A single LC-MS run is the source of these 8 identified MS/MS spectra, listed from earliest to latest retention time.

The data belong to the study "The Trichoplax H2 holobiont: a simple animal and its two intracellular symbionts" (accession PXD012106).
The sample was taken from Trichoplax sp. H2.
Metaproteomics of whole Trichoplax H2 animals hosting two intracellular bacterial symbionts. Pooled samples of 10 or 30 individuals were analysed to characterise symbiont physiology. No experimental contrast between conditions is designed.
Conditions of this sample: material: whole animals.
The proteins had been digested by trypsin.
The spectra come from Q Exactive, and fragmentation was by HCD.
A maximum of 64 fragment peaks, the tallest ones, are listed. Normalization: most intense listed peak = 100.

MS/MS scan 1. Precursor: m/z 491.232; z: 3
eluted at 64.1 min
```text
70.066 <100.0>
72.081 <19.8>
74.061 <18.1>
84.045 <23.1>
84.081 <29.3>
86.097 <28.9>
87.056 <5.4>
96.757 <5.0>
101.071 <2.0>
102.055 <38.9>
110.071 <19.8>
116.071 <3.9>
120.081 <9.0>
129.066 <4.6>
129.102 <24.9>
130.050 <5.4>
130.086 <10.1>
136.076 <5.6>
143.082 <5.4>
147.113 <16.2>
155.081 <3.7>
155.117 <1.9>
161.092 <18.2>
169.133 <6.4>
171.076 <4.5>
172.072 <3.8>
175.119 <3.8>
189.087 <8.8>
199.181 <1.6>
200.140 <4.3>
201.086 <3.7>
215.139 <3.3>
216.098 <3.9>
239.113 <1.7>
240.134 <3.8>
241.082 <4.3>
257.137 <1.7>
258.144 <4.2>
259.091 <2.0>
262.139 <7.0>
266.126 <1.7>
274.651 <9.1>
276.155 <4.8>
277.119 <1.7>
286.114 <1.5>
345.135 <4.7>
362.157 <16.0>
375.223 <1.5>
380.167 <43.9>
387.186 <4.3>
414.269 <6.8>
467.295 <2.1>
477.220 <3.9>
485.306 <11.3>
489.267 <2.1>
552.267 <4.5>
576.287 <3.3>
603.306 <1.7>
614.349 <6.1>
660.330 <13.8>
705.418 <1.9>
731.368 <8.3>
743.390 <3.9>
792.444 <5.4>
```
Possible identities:
- HQNPVTNEFEEK (confident, 99%)
Theoretical neutral mass: 1470.6739 Da
Bond coverage: 7 of 11
Residues whose order the peaks leave open: H1-Q2, T6-E8, F9-E10
Annotated peaks:
70.066	imm(P)
72.081	imm(V)
74.061	y1++
84.045	imm(E-H2O)
84.081	imm(K-NH3)
87.056	imm(N)
101.071	imm(Q)
102.055	imm(E)
110.071	imm(H)
120.081	imm(F)
129.102	y1-H2O
130.086	y1-NH3
147.113	y1
216.098	int. TN
239.113	b4++
241.082	int. EE-H2O
258.144	y2-H2O
259.091	int. EE
266.126	b2
276.155	y2
277.119	int. EF
362.157	b3-H2O
380.167	b3
387.186	y3-H2O
477.220	b4
552.267	y4
576.287	b5

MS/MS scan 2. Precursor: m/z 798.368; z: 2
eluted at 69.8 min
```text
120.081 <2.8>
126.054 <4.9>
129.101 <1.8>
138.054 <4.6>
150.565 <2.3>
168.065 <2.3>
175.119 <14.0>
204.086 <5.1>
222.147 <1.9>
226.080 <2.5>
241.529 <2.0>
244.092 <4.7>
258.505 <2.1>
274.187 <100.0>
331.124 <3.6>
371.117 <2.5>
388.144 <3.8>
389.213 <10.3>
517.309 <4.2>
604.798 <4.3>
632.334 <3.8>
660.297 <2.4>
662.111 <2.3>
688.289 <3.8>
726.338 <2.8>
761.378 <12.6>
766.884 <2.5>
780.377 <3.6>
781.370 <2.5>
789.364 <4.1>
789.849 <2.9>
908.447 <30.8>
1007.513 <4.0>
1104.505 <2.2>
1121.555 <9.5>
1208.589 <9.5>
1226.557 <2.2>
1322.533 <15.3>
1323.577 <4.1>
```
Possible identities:
- GSNESNVFEDKDVR (confident, 99%)
Theoretical neutral mass: 1594.7223 Da
Bond coverage: 11 of 13
Residues whose order the peaks leave open: G1-S2, N3-E4
Annotated peaks:
120.081	imm(F)
175.119	y1
226.080	int. NE-H2O
244.092	int. NE
274.187	y2
331.124	int. SNE
371.117	b4-NH3
388.144	b4
389.213	y3
517.309	y4
604.798	y10++
632.334	y5
660.297	a7
688.289	b7
726.338	y12++
761.378	y6
789.364	prec-H2O++
789.849	prec-NH3++
908.447	y7
1007.513	y8
1121.555	y9
1208.589	y10

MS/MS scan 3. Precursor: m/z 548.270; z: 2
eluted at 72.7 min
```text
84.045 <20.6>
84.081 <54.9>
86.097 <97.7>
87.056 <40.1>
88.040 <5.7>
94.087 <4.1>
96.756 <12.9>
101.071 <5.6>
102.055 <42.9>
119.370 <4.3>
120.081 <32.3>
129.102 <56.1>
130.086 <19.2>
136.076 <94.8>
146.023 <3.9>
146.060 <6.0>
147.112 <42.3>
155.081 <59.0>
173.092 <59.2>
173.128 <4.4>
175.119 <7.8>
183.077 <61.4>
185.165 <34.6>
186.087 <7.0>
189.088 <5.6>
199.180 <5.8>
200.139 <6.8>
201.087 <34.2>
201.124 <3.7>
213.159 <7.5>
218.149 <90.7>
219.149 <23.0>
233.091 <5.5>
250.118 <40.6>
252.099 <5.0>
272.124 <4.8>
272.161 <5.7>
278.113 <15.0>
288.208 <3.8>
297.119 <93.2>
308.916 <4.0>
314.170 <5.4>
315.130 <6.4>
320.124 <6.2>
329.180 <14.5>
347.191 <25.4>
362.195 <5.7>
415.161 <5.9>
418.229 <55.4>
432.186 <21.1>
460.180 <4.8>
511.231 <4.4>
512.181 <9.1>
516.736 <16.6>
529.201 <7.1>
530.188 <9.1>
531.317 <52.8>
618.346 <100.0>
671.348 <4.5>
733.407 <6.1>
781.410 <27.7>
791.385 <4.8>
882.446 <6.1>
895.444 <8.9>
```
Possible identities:
- EANYSLAEAK (confident, 99%)
Theoretical neutral mass: 1094.5244 Da
Bond coverage: 8 of 9
Residues whose order the peaks leave open: E1-A2
Annotated peaks:
84.045	imm(E-H2O)
84.081	imm(K-NH3)
86.097	imm(L/I)
87.056	imm(N)
102.055	a1
129.102	y1-H2O
130.086	y1-NH3
136.076	imm(Y)
147.112	y1
173.092	a2
183.077	b2-H2O
186.087	int. AN
200.139	y2-H2O
201.087	b2
201.124	y2-NH3
218.149	y2
250.118	int. NY-CO
272.124	int. AEA
272.161	int. SLA
278.113	int. NY
297.119	b3-H2O
314.170	int. LAE
315.130	b3
329.180	y3-H2O
347.191	y3
418.229	y4
460.180	b4-H2O
531.317	y5
618.346	y6
781.410	y7
895.444	y8

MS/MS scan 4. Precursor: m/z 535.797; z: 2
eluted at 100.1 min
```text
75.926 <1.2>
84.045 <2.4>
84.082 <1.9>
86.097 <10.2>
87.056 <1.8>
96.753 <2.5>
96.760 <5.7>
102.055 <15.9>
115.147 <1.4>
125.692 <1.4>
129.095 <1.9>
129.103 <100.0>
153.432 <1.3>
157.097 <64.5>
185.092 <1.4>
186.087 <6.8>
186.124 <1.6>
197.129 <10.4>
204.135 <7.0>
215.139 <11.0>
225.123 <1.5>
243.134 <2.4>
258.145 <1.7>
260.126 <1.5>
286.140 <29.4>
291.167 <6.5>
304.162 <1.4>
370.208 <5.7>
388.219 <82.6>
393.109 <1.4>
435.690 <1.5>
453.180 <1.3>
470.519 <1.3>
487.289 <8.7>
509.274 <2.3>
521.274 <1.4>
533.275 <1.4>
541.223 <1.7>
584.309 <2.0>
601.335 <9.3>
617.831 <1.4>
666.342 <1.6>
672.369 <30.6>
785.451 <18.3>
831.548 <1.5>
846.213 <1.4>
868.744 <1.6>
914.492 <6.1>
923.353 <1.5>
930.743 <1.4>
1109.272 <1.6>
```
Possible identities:
- GVEIANVPSGK (confident, 99%)
Theoretical neutral mass: 1069.5768 Da
Bond coverage: 8 of 10
Residues whose order the peaks leave open: G1-V2, G10-K11
Annotated peaks:
84.045	imm(E-H2O)
84.082	imm(K-NH3)
86.097	imm(L/I)
87.056	imm(N)
102.055	imm(E)
129.103	a2
157.097	b2
185.092	int. PS
186.087	int. AN
186.124	y2-H2O
197.129	int. VP
204.135	y2
215.139	int. EI-CO
225.123	int. EI-H2O
243.134	int. EI
258.145	a3
286.140	b3
291.167	y3
370.208	y4-H2O
388.219	y4
487.289	y5
584.309	b6
601.335	y6
666.342	b7-NH3
672.369	y7
785.451	y8
914.492	y9

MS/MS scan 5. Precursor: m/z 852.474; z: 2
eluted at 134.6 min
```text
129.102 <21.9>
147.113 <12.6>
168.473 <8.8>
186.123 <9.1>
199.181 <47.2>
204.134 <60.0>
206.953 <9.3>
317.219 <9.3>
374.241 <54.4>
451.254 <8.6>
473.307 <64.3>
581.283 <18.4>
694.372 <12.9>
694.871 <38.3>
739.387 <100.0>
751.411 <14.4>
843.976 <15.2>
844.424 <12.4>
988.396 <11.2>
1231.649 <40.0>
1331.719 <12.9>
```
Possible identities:
- LLPVGERDHVDVGIGK (probable, 90%)
Theoretical neutral mass: 1702.9366 Da
Bond coverage: 6 of 15
Residues whose order the peaks leave open: P3-D11
Annotated peaks:
129.102	y1-H2O
147.113	y1
186.123	y2-H2O
199.181	a2
204.134	y2
317.219	y3
374.241	y4
473.307	y5
694.372	b13++
739.387	y14++
1231.649	b11

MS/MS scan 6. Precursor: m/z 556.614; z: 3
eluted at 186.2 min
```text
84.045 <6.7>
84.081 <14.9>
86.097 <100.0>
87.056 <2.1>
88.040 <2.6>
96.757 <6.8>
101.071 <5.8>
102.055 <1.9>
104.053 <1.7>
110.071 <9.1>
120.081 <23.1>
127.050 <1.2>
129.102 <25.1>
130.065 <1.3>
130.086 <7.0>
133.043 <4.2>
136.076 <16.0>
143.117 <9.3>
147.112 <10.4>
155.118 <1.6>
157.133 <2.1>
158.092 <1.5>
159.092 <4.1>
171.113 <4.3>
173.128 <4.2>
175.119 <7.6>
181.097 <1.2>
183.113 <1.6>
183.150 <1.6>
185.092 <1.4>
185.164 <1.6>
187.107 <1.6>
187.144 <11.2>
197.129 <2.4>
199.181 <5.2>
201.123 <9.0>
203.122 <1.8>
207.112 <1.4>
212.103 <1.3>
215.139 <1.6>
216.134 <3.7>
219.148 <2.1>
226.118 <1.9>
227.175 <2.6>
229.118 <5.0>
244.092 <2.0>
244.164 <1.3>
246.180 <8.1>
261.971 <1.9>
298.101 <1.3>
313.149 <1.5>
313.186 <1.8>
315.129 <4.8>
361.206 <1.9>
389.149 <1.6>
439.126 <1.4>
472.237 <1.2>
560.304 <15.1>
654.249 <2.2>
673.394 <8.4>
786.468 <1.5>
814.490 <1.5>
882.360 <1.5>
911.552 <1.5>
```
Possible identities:
- SKDYC[+57.0215]IDLLAQDVK (confident, 99%)
Theoretical neutral mass: 1666.8236 Da
Bond coverage: 8 of 13
Residues whose order the peaks leave open: S1-K2, D3-C5, I6-D7, A10-Q11
Annotated peaks:
84.045	imm(Q-NH3)
84.081	imm(K-NH3)
86.097	imm(L/I)
88.040	imm(D)
101.071	imm(Q)
129.102	y1-H2O
130.086	y1-NH3
133.043	imm(C(cam))
136.076	imm(Y)
147.112	y1
199.181	int. LL-CO
201.123	int. ID-CO
216.134	b2
227.175	int. LL
229.118	int. ID
244.092	int. QD
246.180	y2
313.149	b3-H2O
313.186	int. LAQ
315.129	int. AQD
361.206	y3
389.149	int. C[+57.0215]ID
439.126	int. DYC[+57.0215]
472.237	y4-NH3
560.304	y5
654.249	b5
673.394	y6
786.468	y7
882.360	b7

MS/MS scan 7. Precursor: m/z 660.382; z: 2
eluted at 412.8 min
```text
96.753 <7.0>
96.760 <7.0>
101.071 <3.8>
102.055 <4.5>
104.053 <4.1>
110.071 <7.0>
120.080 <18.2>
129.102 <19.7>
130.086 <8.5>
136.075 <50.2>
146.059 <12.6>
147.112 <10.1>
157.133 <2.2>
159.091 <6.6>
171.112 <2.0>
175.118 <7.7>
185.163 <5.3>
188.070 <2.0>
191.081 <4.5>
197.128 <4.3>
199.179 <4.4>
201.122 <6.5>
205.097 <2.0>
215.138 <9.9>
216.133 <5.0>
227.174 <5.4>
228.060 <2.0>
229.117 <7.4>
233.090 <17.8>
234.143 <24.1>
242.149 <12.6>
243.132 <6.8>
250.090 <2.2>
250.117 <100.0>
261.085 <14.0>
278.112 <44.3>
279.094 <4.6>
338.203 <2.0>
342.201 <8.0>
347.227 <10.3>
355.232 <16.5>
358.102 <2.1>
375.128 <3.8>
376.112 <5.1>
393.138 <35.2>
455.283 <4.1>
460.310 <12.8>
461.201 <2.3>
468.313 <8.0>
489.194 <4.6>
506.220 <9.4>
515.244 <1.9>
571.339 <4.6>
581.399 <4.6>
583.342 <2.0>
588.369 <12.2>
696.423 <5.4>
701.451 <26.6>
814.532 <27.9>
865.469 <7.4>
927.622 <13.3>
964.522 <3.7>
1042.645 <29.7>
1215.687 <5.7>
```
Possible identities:
- NYDLLLQLLSK (confident, 99%)
Theoretical neutral mass: 1318.7497 Da
Bond coverage: 9 of 10
Residues whose order the peaks leave open: N1-Y2
Annotated peaks:
101.071	imm(Q)
129.102	y1-H2O
130.086	y1-NH3
136.075	imm(Y)
147.112	y1
199.179	int. LL-CO
201.122	int. LS
216.133	y2-H2O
227.174	int. LL
229.117	int. DL
234.143	y2
242.149	int. LQ
250.117	a2
261.085	b2-NH3
278.112	b2
279.094	int. YD
342.201	int. DLL
347.227	y3
355.232	int. LLQ
375.128	b3-H2O
376.112	b3-NH3
393.138	b3
455.283	int. DLLL
460.310	y4
468.313	int. LLLQ
489.194	b4-NH3
506.220	b4
571.339	y5-NH3
588.369	y5
701.451	y6
814.532	y7
927.622	y8
1042.645	y9

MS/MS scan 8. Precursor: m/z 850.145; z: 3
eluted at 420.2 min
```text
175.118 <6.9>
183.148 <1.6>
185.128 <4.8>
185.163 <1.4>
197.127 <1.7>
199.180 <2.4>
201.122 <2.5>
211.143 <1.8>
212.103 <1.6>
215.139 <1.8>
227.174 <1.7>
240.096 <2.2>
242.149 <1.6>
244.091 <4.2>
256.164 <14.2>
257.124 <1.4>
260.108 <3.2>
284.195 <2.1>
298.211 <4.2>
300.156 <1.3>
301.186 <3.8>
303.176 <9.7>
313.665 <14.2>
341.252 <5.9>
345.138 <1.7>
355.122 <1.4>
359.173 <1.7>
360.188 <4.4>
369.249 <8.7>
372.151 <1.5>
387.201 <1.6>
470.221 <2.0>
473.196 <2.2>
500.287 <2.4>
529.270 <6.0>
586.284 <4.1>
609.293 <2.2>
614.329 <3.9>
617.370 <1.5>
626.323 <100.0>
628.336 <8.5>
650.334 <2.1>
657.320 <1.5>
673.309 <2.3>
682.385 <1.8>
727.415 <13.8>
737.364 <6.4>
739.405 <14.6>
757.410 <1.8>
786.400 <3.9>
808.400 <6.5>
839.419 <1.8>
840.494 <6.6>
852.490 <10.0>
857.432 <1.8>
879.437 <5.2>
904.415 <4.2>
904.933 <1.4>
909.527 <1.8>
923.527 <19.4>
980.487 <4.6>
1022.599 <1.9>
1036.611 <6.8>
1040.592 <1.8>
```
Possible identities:
- AALIMQVLSLTDQQIALLPPEQR (confident, 99%)
Theoretical neutral mass: 2547.4094 Da
Bond coverage: 13 of 22
Residues whose order the peaks leave open: A1-L3, Q6-V7, S9-Q14, P20-E21
Annotated peaks:
175.118	y1
183.148	int. LP-CO
185.128	int. AL
197.127	int. LT-H2O
199.180	int. LI-CO
201.122	int. LS
211.143	int. LP
215.139	int. LT
227.174	int. LI
242.149	int. QI
244.091	int. DQ
256.164	b3
257.124	int. QQ
260.108	int. MQ
298.211	int. ALI
303.176	y2
313.665	y5++
341.252	a4
345.138	int. TDQ
359.173	int. MQV
369.249	b4
372.151	int. DQQ
473.196	int. TDQQ
500.287	b5
529.270	y4
609.293	y5-NH3
626.323	y5
727.415	b7
739.405	y6
840.494	b8
852.490	y7
909.527	b9-H2O
923.527	y8
1022.599	b10-H2O
1036.611	y9